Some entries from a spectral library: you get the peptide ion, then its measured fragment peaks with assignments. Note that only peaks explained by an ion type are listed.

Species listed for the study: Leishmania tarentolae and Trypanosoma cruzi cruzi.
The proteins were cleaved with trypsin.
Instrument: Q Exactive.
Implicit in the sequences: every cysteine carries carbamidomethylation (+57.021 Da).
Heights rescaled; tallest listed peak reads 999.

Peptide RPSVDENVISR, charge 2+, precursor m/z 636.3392
```text
| 112.087 | 83 | <imm. R-NH3>
| 157.108 | 262 | <y1-H2O>
| 175.119 | 140 | <y1>
| 245.125 | 108 | <y2-NH3>
| 399.687 | 59 | <b7^2+>
| 497.261 | 44 | <b9-NH3^2+>
| 555.288 | 185 | <b5>
| 588.347 | 110 | <y5>
| 627.334 | 548 | <precursor-H2O^2+>
| 627.828 | 999 | <precursor-NH3^2+>
| 717.387 | 273 | <y6>
| 798.373 | 108 | <b7>
| 869.443 | 78 | <a8>
| 897.447 | 92 | <b8>
| 1010.513 | 117 | <b9>
| 1018.511 | 73 | <y9>
| 1097.560 | 50 | <b10>
| 1115.560 | 316 | <y10>
```
Estimated confidence: near certain

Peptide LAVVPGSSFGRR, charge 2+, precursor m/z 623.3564
```text
| 86.097 | 80 | <imm. L/I>
| 157.133 | 44 | <a2>
| 171.149 | 51 | <VV-CO internal>
| 175.119 | 200 | <y1>
| 185.128 | 660 | <b2>
| 199.145 | 33 | <VV internal>
| 270.180 | 54 | <AVV internal>
| 284.197 | 999 | <b3>
| 355.273 | 88 | <a4>
| 383.265 | 75 | <b4>
| 423.713 | 122 | <y8-NH3^2+>
| 432.228 | 831 | <y8^2+>
| 481.761 | 243 | <y9^2+>
| 531.297 | 107 | <y10^2+>
| 566.814 | 86 | <y11^2+>
| 614.353 | 99 | <precursor-H2O^2+>
| 766.394 | 55 | <y7>
| 845.436 | 88 | <y8-H2O>
| 846.424 | 386 | <y8-NH3>
| 863.449 | 792 | <y8>
| 962.517 | 94 | <y9>
```
Estimated confidence: near certain

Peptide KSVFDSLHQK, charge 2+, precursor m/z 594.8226
```text
| 84.045 | 80 | <imm. Q-NH3>
| 84.081 | 999 | <imm. K-NH3>
| 86.097 | 122 | <imm. L/I>
| 101.072 | 121 | <imm. Q>
| 110.072 | 230 | <imm. H>
| 129.102 | 720 | <y1-H2O>
| 216.135 | 116 | <b2>
| 258.144 | 150 | <y2-NH3>
| 275.170 | 85 | <y2>
| 412.234 | 119 | <y3>
| 530.773 | 98 | <y9^2+>
| 612.348 | 150 | <y5>
| 727.368 | 127 | <y6>
| 874.438 | 203 | <y7>
| 973.505 | 166 | <y8>
| 1060.533 | 259 | <y9>
```
Estimated confidence: near certain

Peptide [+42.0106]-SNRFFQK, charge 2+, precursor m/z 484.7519
```text
| 84.045 | 493 | <imm. Q-NH3>
| 84.081 | 999 | <imm. K-NH3>
| 87.056 | 70 | <imm. N>
| 101.071 | 476 | <imm. Q>
| 102.055 | 152 | <a1>
| 120.081 | 673 | <imm. F>
| 129.102 | 948 | <y1-H2O>
| 130.050 | 101 | <b1>
| 130.086 | 405 | <y1-NH3>
| 147.113 | 443 | <y1>
| 258.145 | 233 | <y2-NH3>
| 400.195 | 164 | <b3>
| 547.261 | 218 | <b4>
| 666.333 | 211 | <a5>
| 694.331 | 338 | <b5>
| 822.386 | 130 | <b6>
| 839.442 | 76 | <y6>
```
Estimated confidence: near certain